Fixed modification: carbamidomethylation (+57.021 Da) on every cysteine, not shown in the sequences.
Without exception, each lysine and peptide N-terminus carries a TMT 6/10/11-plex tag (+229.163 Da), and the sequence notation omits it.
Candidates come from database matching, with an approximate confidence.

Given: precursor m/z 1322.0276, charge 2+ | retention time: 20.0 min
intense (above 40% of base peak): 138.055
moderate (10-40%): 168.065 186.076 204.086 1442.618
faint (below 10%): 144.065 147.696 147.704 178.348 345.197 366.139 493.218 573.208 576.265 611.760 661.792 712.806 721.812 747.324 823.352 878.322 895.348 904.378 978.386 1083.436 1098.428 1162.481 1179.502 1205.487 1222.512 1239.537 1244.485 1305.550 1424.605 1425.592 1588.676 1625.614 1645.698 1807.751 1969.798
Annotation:
493.218  y4
895.348  y8
345.197  b1 +D
576.265  b3 +AC
747.324  b5 +GN
878.322  y8-17
138.055  HexNAc fragment oxonium
144.065  HexNAc fragment oxonium
168.065  HexNAc-2H2O oxonium
186.076  HexNAc-H2O oxonium
204.086  HexNAc oxonium
366.139  HexHexNAc oxonium
721.812  Y1(2+)
823.352  Y2(2+)
904.378  Y3(2+)
1239.537  Y0
1442.618  Y1
1588.676  Y1+Fuc
1645.698  Y2
1807.751  Y3
1969.798  Y4
Peptide matches:
1) DACGN[+1403.5073]GTCR | 0.90
Elemental formula: C97[13C]4H168N19[15N]O57S2; Error: -0.1 ppm; Share of listed intensity explained: 82%; Residues the ladder does not order: A2-C3, G4-N5, G6-R9

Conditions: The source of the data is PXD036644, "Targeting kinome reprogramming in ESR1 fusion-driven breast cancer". Organisms in this study: Homo sapiens and Mus musculus. Sample conditions: material: patient-derived xenograft tumor; clinical group: ER-positive breast cancer; fraction: 04. Protein cleavage by trypsin. The peptide ions were fragmented by HCD; the mass spectrometer was LTQ Orbitrap.